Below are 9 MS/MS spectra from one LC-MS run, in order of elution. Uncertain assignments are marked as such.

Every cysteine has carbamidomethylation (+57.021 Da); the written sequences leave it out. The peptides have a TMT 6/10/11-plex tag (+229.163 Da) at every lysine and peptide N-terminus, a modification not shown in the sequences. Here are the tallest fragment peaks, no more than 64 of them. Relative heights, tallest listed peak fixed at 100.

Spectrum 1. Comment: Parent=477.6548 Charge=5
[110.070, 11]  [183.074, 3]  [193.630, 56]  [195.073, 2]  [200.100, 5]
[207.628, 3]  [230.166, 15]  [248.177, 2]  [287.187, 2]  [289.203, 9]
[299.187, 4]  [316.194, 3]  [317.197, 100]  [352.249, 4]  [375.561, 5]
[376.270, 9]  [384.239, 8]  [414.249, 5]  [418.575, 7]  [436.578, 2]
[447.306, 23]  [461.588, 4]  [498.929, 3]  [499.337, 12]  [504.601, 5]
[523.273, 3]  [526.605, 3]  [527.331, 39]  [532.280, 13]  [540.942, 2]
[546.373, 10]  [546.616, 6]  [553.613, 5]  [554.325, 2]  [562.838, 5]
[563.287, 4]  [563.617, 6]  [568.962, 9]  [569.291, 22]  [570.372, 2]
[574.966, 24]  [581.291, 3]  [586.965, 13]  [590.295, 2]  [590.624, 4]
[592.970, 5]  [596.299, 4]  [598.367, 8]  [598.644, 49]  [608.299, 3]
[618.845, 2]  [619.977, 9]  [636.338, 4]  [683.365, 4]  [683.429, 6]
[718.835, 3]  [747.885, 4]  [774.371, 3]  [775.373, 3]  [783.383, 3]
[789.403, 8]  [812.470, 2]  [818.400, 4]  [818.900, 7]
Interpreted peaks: 317.197 = b1+ | 527.331 = b3+ | 447.306 = y2+ | 230.166 = whole tag | 499.337 = a3+ | 110.070 = H immonium | 546.373 = y3+ | 376.270 = y1+ | 289.203 = a1+ | 619.977 = y13+++ | 598.367 = b4+ | 418.575 = y8+++ | 683.429 = y4+ | 504.601 = y10+++ | 200.100 = int(AQ) | 553.613 = y11+++ | 375.561 = y7+++ | 562.838 = y7++ | 414.249 = b2+ | 747.885 = y10-NH3++ | 461.588 = y9+++ | 596.299 = y12+++ | 683.365 = y9-NH3++ | 570.372 = a4+ | 618.845 = y8-NH3++ | 812.470 = y5+ | 554.325 = y7-NH3++
Candidate sequences:
1. SPLAQM(ox)EEERREHVAK, probability 0.99
Molecular formula: C95[13C]8H172N28[15N]2O32S
Calculated monoisotopic mass: 2383.2684 Da
Mass error: -12.9 ppm
Observed mass: 2383.238 Da

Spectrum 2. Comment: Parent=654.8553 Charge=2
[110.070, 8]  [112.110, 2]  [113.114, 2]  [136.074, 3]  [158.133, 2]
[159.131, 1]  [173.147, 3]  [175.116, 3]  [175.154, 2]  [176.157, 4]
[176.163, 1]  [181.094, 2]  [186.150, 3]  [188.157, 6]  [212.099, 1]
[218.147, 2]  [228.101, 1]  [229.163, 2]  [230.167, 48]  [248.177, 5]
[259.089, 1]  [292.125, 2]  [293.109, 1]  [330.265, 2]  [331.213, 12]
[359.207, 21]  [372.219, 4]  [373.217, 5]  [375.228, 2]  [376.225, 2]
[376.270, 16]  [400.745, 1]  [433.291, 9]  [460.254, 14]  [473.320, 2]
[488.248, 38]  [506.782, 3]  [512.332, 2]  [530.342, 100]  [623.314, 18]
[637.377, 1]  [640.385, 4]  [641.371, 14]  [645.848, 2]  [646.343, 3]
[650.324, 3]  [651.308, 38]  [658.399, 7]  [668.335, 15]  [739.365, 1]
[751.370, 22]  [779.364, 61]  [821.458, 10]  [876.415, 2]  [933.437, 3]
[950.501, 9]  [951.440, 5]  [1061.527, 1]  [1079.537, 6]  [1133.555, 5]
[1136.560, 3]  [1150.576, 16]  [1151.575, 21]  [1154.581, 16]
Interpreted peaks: 530.342 = y3+ | 779.364 = b4+ | 230.167 = whole tag | 651.308 = b3+ | 488.248 = b2+ | 751.370 = a4+ | 359.207 = b1+ | 623.314 = a3+ | 376.270 = y1+ | 460.254 = a2+ | 641.371 = y4-NH3+ | 331.213 = a1+ | 821.458 = y5+ | 950.501 = y6+ | 433.291 = y2+ | 658.399 = y4+ | 640.385 = y4-H2O+ | 136.074 = Y immonium | 933.437 = b6+ | 646.343 = p-NH3++ | 292.125 = int(YQ) | 512.332 = y3-H2O+ | 645.848 = p-H2O++ | 876.415 = b5+ | 293.109 = int(EY)
Candidate sequences:
1. EEYQPGK, probability 0.99
Molecular formula: C53[13C]8H95N11[15N]2O18
Calculated monoisotopic mass: 1307.7127 Da
Mass error: -12.7 ppm
Observed mass: 1307.696 Da

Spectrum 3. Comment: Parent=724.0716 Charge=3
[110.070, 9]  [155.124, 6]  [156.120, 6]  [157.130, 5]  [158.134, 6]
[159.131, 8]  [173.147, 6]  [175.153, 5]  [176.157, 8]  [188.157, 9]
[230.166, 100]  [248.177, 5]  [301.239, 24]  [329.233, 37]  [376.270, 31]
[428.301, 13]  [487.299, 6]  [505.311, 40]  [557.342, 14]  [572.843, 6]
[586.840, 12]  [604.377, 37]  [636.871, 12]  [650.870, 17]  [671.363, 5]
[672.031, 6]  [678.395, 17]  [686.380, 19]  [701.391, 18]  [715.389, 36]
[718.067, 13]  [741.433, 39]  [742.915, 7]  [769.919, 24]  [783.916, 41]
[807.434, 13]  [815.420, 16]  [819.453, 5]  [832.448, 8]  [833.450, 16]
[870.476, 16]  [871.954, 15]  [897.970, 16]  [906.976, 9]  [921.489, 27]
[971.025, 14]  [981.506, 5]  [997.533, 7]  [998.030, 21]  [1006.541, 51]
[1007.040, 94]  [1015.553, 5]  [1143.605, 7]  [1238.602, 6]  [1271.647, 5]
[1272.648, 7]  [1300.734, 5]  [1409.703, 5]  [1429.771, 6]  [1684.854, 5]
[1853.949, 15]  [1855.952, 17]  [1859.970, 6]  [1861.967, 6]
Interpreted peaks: 230.166 = whole tag | 783.916 = b9++ | 505.311 = y2+ | 741.433 = y4+ | 329.233 = b1+ | 604.377 = y3+ | 715.389 = b8++ | 376.270 = y1+ | 921.489 = y11++ | 301.239 = a1+ | 686.380 = b4+ | 650.870 = b7++ | 678.395 = y7++ | 815.420 = b5+ | 833.450 = b10++ | 870.476 = y5+ | 897.970 = b11++ | 871.954 = y10++ | 557.342 = b3+ | 428.301 = b2+ | 718.067 = p-H2O+++ | 807.434 = y9++ | 586.840 = b6++ | 110.070 = H immonium | 742.915 = y8++ | 1429.771 = b8+ | 487.299 = y2-H2O+ | 981.506 = y6-NH3+ | 1300.734 = b7+
Candidate sequences:
1. VVEEEKQEHVEK, probability 0.99
Molecular formula: C87[13C]12H163N20[15N]3O30
Calculated monoisotopic mass: 2169.2250 Da
Mass error: -14.7 ppm
Observed mass: 2169.193 Da

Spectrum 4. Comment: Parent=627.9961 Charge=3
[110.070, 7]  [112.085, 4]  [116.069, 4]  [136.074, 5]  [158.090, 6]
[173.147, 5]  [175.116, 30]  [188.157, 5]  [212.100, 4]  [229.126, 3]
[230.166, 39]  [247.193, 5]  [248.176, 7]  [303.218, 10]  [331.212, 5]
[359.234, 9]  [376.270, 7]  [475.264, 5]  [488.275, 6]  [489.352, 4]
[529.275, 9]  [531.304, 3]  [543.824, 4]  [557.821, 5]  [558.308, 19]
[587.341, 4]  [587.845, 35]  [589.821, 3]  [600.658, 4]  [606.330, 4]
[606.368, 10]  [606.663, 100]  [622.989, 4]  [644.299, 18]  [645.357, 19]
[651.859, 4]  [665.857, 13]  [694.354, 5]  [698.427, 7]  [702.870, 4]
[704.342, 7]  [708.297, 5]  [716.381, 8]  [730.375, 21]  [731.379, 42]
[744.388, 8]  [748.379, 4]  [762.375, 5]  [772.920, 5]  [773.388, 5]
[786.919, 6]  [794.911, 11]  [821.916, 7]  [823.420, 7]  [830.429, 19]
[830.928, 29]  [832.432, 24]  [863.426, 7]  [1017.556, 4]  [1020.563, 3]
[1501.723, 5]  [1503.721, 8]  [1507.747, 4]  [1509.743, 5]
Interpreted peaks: 606.663 = p-CH4SO+++ | 230.166 = whole tag | 587.845 = y8++ | 175.116 = y1+ | 645.357 = y9++ | 644.299 = b4-CH4SO+ | 303.218 = a1+ | 359.234 = y3+ | 529.275 = b3-CH4SO+ | 704.342 = y6+ | 158.090 = y1-NH3+ | 488.275 = y4+ | 708.297 = b4+ | 762.375 = b9++ | 331.212 = b1+ | 694.354 = y10-NH3++ | 702.870 = y10++ | 112.085 = R-NH3 immonium | 229.126 = y2-NH3+ | 589.821 = b6++ | 531.304 = y7++
Candidate sequences:
1. TM(ox)DDLKSEELAR, probability 0.99
Molecular formula: C73[13C]8H138N18[15N]2O28S
Calculated monoisotopic mass: 1880.9919 Da
Mass error: -13.5 ppm
Observed mass: 1880.966 Da

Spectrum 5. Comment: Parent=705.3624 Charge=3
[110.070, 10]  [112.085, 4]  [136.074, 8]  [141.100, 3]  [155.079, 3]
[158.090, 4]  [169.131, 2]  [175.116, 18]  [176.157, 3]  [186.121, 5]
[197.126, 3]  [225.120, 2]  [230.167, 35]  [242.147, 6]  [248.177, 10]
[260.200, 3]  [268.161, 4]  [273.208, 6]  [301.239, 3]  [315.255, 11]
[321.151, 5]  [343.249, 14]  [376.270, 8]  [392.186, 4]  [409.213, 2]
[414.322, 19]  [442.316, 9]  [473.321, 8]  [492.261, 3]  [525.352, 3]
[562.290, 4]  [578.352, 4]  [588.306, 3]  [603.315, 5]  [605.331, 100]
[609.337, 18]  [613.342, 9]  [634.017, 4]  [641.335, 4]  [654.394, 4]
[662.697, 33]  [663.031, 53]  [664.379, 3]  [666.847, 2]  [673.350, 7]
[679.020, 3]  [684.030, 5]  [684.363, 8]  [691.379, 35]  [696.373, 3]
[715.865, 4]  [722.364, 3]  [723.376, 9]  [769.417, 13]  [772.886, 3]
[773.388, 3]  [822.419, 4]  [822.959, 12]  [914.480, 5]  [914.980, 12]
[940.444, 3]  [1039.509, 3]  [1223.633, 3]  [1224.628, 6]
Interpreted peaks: 605.331 = y5+ | 230.167 = whole tag | 414.322 = a2+ | 175.116 = y1+ | 609.337 = y9-CH4SO++ | 343.249 = b1+ | 769.417 = b5-CH4SO+ | 315.255 = a1+ | 442.316 = b2+ | 136.074 = Y immonium | 684.363 = p-CH4SO+++ M+1 | 684.030 = p-CH4SO+++ | 321.151 = y2-NH3+ | 268.161 = int(PVA) | 158.090 = y1-NH3+ | 392.186 = y3-NH3+ | 641.335 = y9++ | 654.394 = b4-CH4SO+ | 112.085 = R-NH3 immonium | 588.306 = y5-NH3+ | 525.352 = b3-CH4SO+ | 409.213 = y3+
Candidate sequences:
1. LVM(ox)EDGKM(ox)DPVAYR, probability 0.90
Molecular formula: C86[13C]8H154N20[15N]2O28S2
Calculated monoisotopic mass: 2113.0953 Da
Mass error: -14.2 ppm
Observed mass: 2113.065 Da

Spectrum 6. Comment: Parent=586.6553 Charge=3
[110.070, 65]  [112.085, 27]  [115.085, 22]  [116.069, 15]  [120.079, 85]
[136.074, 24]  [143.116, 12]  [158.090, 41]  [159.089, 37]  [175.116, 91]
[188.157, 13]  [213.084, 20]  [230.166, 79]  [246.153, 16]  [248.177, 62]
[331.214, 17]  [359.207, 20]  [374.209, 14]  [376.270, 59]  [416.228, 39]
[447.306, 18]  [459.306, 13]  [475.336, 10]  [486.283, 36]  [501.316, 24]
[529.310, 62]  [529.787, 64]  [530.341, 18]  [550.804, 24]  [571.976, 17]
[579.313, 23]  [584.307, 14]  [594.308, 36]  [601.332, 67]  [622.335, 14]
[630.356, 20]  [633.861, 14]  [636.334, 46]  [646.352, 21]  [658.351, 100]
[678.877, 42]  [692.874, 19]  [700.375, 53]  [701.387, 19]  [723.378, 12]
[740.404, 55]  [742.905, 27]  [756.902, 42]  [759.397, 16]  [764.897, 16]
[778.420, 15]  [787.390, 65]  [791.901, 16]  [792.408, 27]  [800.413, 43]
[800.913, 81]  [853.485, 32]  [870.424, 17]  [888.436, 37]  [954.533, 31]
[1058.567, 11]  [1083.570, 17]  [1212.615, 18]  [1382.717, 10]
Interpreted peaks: 658.351 = b4+ | 175.116 = y1+ | 230.166 = whole tag | 601.332 = y5+ | 787.390 = b5+ | 529.310 = b3+ | 740.404 = y6-NH3+ | 700.375 = y12++ | 636.334 = b9++ | 756.902 = b11++ | 158.090 = y1-NH3+ | 416.228 = b2+ | 888.436 = b6+ | 486.283 = y8++ | 853.485 = y7-NH3+ | 954.533 = y8-NH3+ | 112.085 = R-NH3 immonium | 501.316 = a3+ | 550.804 = y9++ | 579.313 = b8++ | 630.356 = a4+ | 359.207 = b1+ | 692.874 = b10++ | 1212.615 = y10-NH3+ | 331.214 = a1+ | 870.424 = b6-H2O+ | 1083.570 = y9-NH3+ | 759.397 = a5+ | 246.153 = y2+ | 584.307 = y5-NH3+ | 374.209 = y3+ | 1382.717 = y12-NH3+
Candidate sequences:
1. EGLEETLRNLQAR, probability 0.99
Molecular formula: C71[13C]4H129N22[15N]O25
Calculated monoisotopic mass: 1756.9635 Da
Mass error: -11.0 ppm
Observed mass: 1756.944 Da

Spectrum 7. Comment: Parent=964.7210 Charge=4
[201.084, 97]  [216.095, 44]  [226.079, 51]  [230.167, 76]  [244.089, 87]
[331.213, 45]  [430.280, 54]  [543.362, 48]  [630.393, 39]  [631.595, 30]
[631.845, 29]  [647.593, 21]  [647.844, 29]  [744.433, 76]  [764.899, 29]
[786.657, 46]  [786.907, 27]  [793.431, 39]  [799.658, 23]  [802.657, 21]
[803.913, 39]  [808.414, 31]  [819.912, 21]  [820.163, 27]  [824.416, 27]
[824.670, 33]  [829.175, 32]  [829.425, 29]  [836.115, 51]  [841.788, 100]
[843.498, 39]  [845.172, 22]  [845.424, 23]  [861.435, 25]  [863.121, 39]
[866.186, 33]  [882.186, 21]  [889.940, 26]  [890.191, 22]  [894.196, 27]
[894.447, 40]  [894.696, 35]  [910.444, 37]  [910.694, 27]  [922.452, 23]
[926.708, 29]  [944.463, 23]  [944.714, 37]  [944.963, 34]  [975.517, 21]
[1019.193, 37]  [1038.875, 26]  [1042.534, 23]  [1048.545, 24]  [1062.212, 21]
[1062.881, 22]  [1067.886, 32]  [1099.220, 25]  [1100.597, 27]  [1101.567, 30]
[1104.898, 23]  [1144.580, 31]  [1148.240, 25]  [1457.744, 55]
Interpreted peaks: 201.084 = y2-H2O+ | 744.433 = b5+ | 230.167 = whole tag | 1457.744 = b11+ | 430.280 = b2+ | 543.362 = b3+ | 331.213 = b1+ | 863.121 = b18+++ | 630.393 = b4+ | 843.498 = b6+ | 1100.597 = b8+ | 922.452 = b14-H2O++
Candidate sequences:
1. TVLSNVQEELDRM(ox)TRKPDSMVTNSSTENEA, probability 0.45
2. TVLSNVQEELDRMTRKPDSM(ox)VTNSSTENEA, probability 0.45
The peaks do not settle the modification site.
Observed mass: 3854.855 Da

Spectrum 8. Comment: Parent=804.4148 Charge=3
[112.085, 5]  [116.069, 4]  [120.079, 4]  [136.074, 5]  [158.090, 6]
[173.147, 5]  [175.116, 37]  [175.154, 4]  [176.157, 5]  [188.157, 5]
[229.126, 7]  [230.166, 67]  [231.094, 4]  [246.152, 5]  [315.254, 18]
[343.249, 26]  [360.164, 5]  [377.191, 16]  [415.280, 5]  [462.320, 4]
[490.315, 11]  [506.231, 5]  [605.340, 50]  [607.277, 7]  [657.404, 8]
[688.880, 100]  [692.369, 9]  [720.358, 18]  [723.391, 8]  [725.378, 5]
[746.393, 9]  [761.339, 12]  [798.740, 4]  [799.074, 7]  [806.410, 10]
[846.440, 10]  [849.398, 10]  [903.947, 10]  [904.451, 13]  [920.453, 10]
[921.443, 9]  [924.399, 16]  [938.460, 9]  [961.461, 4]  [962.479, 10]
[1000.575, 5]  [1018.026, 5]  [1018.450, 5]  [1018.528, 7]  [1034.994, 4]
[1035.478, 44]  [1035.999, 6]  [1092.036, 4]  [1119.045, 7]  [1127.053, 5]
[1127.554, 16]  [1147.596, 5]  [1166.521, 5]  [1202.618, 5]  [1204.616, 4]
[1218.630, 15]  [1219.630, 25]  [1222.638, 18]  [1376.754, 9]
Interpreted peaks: 688.880 = y10++ | 230.166 = whole tag | 605.340 = b3+ | 1035.478 = b7+ | 175.116 = y1+ | 343.249 = b1+ | 720.358 = y6+ | 315.254 = a1+ | 377.191 = y3+ | 904.451 = y14++ M+1 | 490.315 = b2+ | 806.410 = b5+ | 846.440 = b11++ | 920.453 = b6+ | 849.398 = y7+ | 903.947 = y14++ | 962.479 = y8+ | 1376.754 = y10+ | 746.393 = y11++ | 692.369 = b4+ | 657.404 = int(GKLE) | 799.074 = p-NH3+++ M+1 | 1018.528 = b14++ M+1 | 607.277 = y5+ | 229.126 = y2-NH3+ | 158.090 = y1-NH3+ | 246.152 = y2+ | 506.231 = y4+ | 360.164 = y3-NH3+ | 725.378 = b9++ | 1018.450 = b7-NH3+ | 1018.026 = b14++ | 415.280 = int(GK) | 112.085 = R-NH3 immonium | 462.320 = a2+ | 1034.994 = y16++ | 798.740 = p-NH3+++ | 120.079 = F immonium | 231.094 = int(TE) | 961.461 = y15++
Candidate sequences:
1. LFDSNNDGKLELTEMAR, probability 0.99
Molecular formula: C98[13C]8H173N25[15N]2O34S
Calculated monoisotopic mass: 2410.2568 Da
Mass error: -14.2 ppm
Observed mass: 2410.223 Da

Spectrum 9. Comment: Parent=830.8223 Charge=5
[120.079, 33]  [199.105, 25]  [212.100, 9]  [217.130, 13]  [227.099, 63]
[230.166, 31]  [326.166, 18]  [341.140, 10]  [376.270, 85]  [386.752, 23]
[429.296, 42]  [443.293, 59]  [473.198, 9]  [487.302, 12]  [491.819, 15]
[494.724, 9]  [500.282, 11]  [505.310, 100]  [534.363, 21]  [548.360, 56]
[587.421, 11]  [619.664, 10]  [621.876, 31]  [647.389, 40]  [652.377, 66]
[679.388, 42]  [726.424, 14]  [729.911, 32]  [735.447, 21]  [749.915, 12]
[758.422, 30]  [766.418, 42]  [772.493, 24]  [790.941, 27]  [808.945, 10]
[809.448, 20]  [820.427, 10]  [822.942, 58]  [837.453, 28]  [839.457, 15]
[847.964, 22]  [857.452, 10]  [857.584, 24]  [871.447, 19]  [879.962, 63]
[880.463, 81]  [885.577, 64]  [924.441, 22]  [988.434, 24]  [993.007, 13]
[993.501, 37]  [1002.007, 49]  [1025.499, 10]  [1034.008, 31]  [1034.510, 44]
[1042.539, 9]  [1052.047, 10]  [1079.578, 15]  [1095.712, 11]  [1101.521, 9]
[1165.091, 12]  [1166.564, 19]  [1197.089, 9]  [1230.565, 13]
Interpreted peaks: 505.310 = y2+ | 376.270 = y1+ | 880.463 = b12++ M+1 | 652.377 = y3+ | 885.577 = b4+ | 227.099 = int(PE) | 879.962 = b12++ | 443.293 = b4++ | 822.942 = b11++ | 548.360 = b6++ | 1002.007 = y15-CH4SO++ | 1034.510 = y15++ M+1 | 679.388 = b8++ | 766.418 = y4+ | 120.079 = F immonium | 729.911 = b9++ | 1034.008 = y15++ | 621.876 = b7++ | 230.166 = whole tag | 758.422 = b10++ | 837.453 = y5+ | 199.105 = int(PE-CO) | 772.493 = b3+ | 857.584 = a4+ | 386.752 = b3++ | 871.447 = b12-NH3++ | 326.166 = int(PEV) | 1079.578 = y7+ | 491.819 = b5++ | 993.007 = b14++ | 749.915 = b10-NH3++ | 487.302 = y2-H2O+ | 1095.712 = b6+ | 587.421 = b1+ | 1025.499 = y15-NH3++ | 820.427 = y5-NH3+ | 341.140 = int(ENP) | 1042.539 = b15++ | 212.100 = int(NP) | 473.198 = int(PIM(ox)D)
Candidate sequences:
1. KANIPIM(ox)DTGENPEVPFPRDM(ox)IDLEANFEK, probability 0.99
Molecular formula: C175[13C]12H296N41[15N]3O57S2
Calculated monoisotopic mass: 4149.1371 Da
Mass error: -14.9 ppm
Observed mass: 4149.075 Da

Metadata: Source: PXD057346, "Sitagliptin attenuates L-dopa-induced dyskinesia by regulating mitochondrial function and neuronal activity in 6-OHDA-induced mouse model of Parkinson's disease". The biological source of the sample is Mus musculus. The study tests whether sitagliptin, an antidiabetic drug, reduces L-dopa-induced dyskinesia in a mouse model of Parkinson's disease made by unilateral 6-OHDA lesion. Lesioned mice received L-dopa with vehicle or with sitagliptin for 11 days, and striatal proteomes were compared by TMT 11-plex labelling with high-pH fractionation. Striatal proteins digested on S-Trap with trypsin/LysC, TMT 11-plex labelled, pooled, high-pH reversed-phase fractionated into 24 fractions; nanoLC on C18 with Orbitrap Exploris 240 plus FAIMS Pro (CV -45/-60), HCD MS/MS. Sample conditions: run type: fraction series; material: striatum; mixed conditions: vehicle + L-dopa and sitagliptin + L-dopa; fraction: fraction 01. The digesting enzyme was trypsin. Acquired on Orbitrap Exploris 240 with HCD.